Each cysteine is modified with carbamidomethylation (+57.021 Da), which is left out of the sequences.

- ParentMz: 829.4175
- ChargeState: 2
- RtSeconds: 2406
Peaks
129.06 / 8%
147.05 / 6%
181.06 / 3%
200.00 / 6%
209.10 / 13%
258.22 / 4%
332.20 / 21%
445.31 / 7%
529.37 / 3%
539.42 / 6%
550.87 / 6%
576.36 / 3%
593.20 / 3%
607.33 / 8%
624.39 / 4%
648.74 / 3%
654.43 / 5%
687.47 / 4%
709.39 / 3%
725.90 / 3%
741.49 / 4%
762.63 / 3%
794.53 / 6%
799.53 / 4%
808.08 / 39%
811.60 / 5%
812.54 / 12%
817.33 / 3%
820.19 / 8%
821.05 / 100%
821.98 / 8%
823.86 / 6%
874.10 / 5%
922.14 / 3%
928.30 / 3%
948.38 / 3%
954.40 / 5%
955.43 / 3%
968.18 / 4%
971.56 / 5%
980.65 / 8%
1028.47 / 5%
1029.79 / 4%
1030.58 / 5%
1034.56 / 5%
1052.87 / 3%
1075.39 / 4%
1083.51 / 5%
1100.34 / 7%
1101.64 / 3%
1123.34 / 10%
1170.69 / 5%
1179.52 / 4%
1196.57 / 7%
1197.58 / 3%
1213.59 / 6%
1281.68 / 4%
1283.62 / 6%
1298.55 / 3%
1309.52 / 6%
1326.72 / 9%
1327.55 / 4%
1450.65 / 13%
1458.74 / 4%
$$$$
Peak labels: 147.05 y(1) | 332.20 y(3) | 445.31 y(4) | 687.47 y(6) | 1075.39 y(10) | 1458.74 y(13) | 200.00 b(1) | 971.56 b(8) | 1100.34 b(9) | 1213.59 b(10) | 1326.72 b(11) | 129.06 y(1)-H2O | 258.22 y(2)-NH3 | 954.40 b(8)-NH3 | 1083.51 b(9)-NH3 | 1196.57 b(10)-NH3 | 1309.52 b(11)-NH3 | 741.49 a(6) | 955.43 b(8)-NH3 M+1 | 1197.58 b(10)-NH3 M+1 | 1327.55 b(11) M+1
Rank 1: [+43.0058]-RHVFGESDELIGQK, 0.65

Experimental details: Sample source (organism): Mus musculus. Enzyme used for proteolysis: trypsin. The instrument in this experiment was Orbitrap Fusion ETD; ions were fragmented by HCD. The fragment scans are low resolution (about ±0.5 m/z).